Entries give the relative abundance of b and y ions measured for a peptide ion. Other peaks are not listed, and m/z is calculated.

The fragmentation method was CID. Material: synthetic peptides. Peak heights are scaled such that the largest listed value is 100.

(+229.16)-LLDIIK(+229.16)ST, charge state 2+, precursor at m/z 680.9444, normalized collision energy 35
<peaks>
(343.254,100) b1
(456.338,72) b2
(571.365,50) b3
(577.899,50) b6²⁺
(790.524,32) y5
(1018.635,14) y7
(564.355,12) y3
(621.415,12) b7²⁺
(905.551,12) y6
(797.533,8) b5
(684.449,4) b4
</peaks>

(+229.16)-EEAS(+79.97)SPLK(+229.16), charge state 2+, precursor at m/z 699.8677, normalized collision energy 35
<peaks>
(673.445,100) y4
(586.413,70) y3
(376.276,35) y1
(488.255,32) b2
(813.323,32) b5
(559.292,24) b3
(489.360,20) y2
(359.213,17) b1
(840.443,11) y5
(1023.460,11) b7
(911.480,5) y6
(726.291,4) b4
(910.376,4) b6
(1040.523,4) y7
(420.725,3) y5²⁺
(520.765,3) y7²⁺
(456.244,2) y6²⁺
</peaks>

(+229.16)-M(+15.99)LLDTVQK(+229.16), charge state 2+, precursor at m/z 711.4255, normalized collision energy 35
<peaks>
(704.450,100) y4
(819.448,50) b5
(603.374,42) b3
(504.334,35) y2
(1045.646,30) y7
(932.561,27) y6
(718.401,26) b4
(376.276,25) y1
(1046.575,24) b7
(377.206,21) b1
(918.517,16) b6
(490.290,12) b2
(523.326,3) y7²⁺
</peaks>

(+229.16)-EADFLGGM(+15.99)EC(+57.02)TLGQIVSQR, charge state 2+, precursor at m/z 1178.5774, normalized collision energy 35
<peaks>
(545.277,100) b3
(805.429,36) b5
(1161.604,36) y10
(1811.878,36) y16
(692.345,27) b4
(787.442,27) y7
(1551.725,27) y14
(862.451,18) b6
(390.210,9) y3
(489.278,9) y4
(602.362,9) y5
(900.526,9) y8
(1001.574,9) y9
(1290.647,9) y11
(1569.713,9) b12
(1966.945,9) b16
</peaks>

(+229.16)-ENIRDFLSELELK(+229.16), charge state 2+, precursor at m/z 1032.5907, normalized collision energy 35
<peaks>
(853.488,100) y12²⁺
(1207.714,97) y8
(857.468,89) b5
(1575.822,62) b11
(489.360,60) y2
(731.486,51) y4
(1333.695,44) b9
(844.956,43) b12²⁺
(947.561,42) y6
(376.276,40) y1
(1322.740,30) y9
(1688.906,30) b12
(788.414,29) b11²⁺
(1004.536,23) b6
(618.402,21) y3
(742.441,19) b4
(1117.620,18) b7
(1446.779,16) b10
(473.256,15) b2
(1060.645,15) y7
(796.466,14) y11²⁺
(860.529,13) y5
(723.893,12) b10²⁺
(586.340,11) b3
(667.351,10) b9²⁺
(359.213,9) b1
(1204.652,8) b8
(1705.969,8) y12
(739.924,5) y10²⁺
(1478.842,5) y10
(602.830,3) b8²⁺
(604.360,3) y8²⁺
(474.284,2) y6²⁺
(559.314,2) b7²⁺
(1591.926,2) y11
</peaks>

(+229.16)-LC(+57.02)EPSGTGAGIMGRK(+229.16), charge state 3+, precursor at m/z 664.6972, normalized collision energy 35
<peaks>
(632.328,100) b3
(680.882,93) y12²⁺
(588.840,77) y10²⁺
(509.805,75) y8²⁺
(376.276,57) y1
(825.419,57) y14²⁺
(503.285,25) b2
(745.403,25) y13²⁺
(873.434,25) b6
(816.412,20) b5
(589.398,18) y3
(833.523,18) y5
(808.908,16) b14²⁺
(343.254,14) b1
(974.481,14) b7
(729.380,9) b4
(417.265,7) y5²⁺
(560.329,7) y9²⁺
(890.544,7) y6
(1102.540,7) b9
(1159.562,7) b10
(445.776,5) y6²⁺
(481.294,5) y7²⁺
(720.439,5) y4
(961.581,5) y7
(1018.603,5) y8
(1031.503,5) b8
(360.723,2) y4²⁺
(1272.646,2) b11
(1360.757,2) y12
</peaks>

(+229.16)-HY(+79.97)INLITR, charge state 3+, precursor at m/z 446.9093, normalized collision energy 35
<peaks>
(419.197,100) b4²⁺
(616.378,51) y5
(389.251,42) y3
(475.739,40) b5²⁺
(362.175,33) b3²⁺
(502.335,26) y4
(276.167,22) y2
(305.633,20) b2²⁺
(367.229,17) b1
(610.259,14) b2
(175.119,5) y1
(723.343,5) b3
(837.386,4) b4
(184.118,2) b1²⁺
(532.281,2) b6²⁺
(582.804,2) b7²⁺
(729.462,2) y6
</peaks>

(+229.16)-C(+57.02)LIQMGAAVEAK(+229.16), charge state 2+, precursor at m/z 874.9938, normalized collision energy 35
<peaks>
(744.428,100) b4
(616.369,71) b3
(1005.560,63) y8
(1133.619,58) y9
(503.285,52) b2
(447.313,49) y2
(576.355,42) y3
(746.461,41) y5
(1074.564,40) b8
(390.201,38) b1
(1003.527,36) b7
(1302.675,36) b10
(675.424,35) y4
(1246.703,34) y10
(1173.632,32) b9
(376.276,30) y1
(932.490,25) b6
(1359.787,21) y11
(817.498,20) y6
(1373.712,12) b11
(680.397,1) y11²⁺
</peaks>

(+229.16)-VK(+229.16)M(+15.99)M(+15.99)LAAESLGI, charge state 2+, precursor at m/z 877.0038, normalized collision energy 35
<peaks>
(811.457,100) b11²⁺
(682.888,80) b8²⁺
(782.946,70) b10²⁺
(726.404,69) b9²⁺
(618.366,31) b7²⁺
(582.848,14) b6²⁺
(686.497,8) b2
(518.282,6) y5
(833.532,6) b3
(1093.651,6) b5
(1235.726,6) b7
(1164.688,5) b6
(329.239,3) b1
(773.440,3) y8
(1364.768,3) b8
(1424.769,3) y11
(589.319,2) y6
(660.356,2) y7
(712.888,2) y11²⁺
(920.476,2) y9
(980.567,2) b4
(1451.800,1) b9
</peaks>

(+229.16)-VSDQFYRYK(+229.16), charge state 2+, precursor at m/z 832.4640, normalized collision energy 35
<peaks>
(567.319,100) y6²⁺
(531.298,76) b3
(1133.630,72) y6
(1335.689,25) y8
(376.276,19) y1
(539.339,17) y2
(659.356,14) b4
(329.239,12) b1
(806.425,12) b5
(1005.572,8) y5
(1125.589,8) b7
(416.271,7) b2
(563.298,7) b7²⁺
(695.440,7) y3
(858.503,7) y4
(1288.652,7) b8
(1248.657,6) y7
(624.832,5) y7²⁺
(644.830,5) b8²⁺
(969.488,5) b6
(668.348,4) y8²⁺
(503.290,1) y5²⁺
</peaks>

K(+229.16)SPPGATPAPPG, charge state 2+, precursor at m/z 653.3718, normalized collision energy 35
<peaks>
(1036.599,100) b9
(270.145,87) y3
(868.509,52) b7
(610.320,38) y7
(567.329,36) b10²⁺
(615.856,36) b11²⁺
(438.235,27) y5
(518.803,23) b9²⁺
(445.297,16) b2
(861.446,15) y10
(539.282,13) y6
(767.461,8) b6
(434.758,3) b7²⁺
(483.285,3) b8²⁺
(542.350,3) b3
(341.182,2) y4
(696.424,2) b5
(384.234,1) b6²⁺
(764.394,1) y9
(948.479,1) y11
(1133.652,1) b10
</peaks>

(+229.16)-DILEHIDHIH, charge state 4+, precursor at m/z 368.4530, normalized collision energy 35
<peaks>
(458.281,100) b2
(450.720,92) y7²⁺
(507.262,51) y8²⁺
(345.197,30) b1
(338.510,23) y8³⁺
(386.198,23) y6²⁺
(156.077,17) y1
(257.801,13) y6³⁺
(533.293,11) b7²⁺
(571.365,10) b3
(376.205,9) y9³⁺
(634.331,8) y5
(203.614,6) y3²⁺
(521.247,6) y4
(269.161,5) y2
(401.550,5) b8³⁺
(317.669,3) y5²⁺
(406.220,3) y3
(419.237,3) b5²⁺
(300.816,2) y7³⁺
(439.245,2) b9³⁺
(601.822,2) b8²⁺
(700.408,2) b4
(771.390,1) y6
</peaks>

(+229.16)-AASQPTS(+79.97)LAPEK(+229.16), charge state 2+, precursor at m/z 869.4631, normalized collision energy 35
<peaks>
(602.371,100) y3
(587.335,69) b4
(1136.555,42) b9
(673.408,38) y4
(376.276,35) y1
(786.492,35) y5
(1151.591,35) y8
(785.435,23) b6
(1054.538,23) y7
(683.844,19) y10²⁺
(372.244,15) b2
(459.276,15) b3
(301.207,8) b1
(505.318,8) y2
(640.328,8) y9²⁺
(684.388,8) b5
(1233.608,8) b10
(1362.650,8) b11
(953.491,4) y6
(1366.682,4) y10
</peaks>

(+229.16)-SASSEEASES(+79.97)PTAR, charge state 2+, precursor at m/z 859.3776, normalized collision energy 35
<peaks>
(827.329,100) y7
(740.297,39) y6
(444.257,35) y4
(820.389,27) b6
(691.346,14) b5
(1107.500,8) b9
(562.303,6) b4
(978.458,6) b8
(701.280,5) y13²⁺
(891.426,5) b7
(665.762,4) y12²⁺
(1027.409,4) y9
(317.202,3) b1
(414.168,3) y7²⁺
(475.271,3) b3
(514.208,3) y9²⁺
(611.255,3) y5
(898.367,3) y8
(1274.499,3) b10
(388.239,2) b2
(578.730,2) y10²⁺
(1243.484,2) y11
(1330.516,2) y12
(1543.636,2) b13
(1156.452,1) y10
</peaks>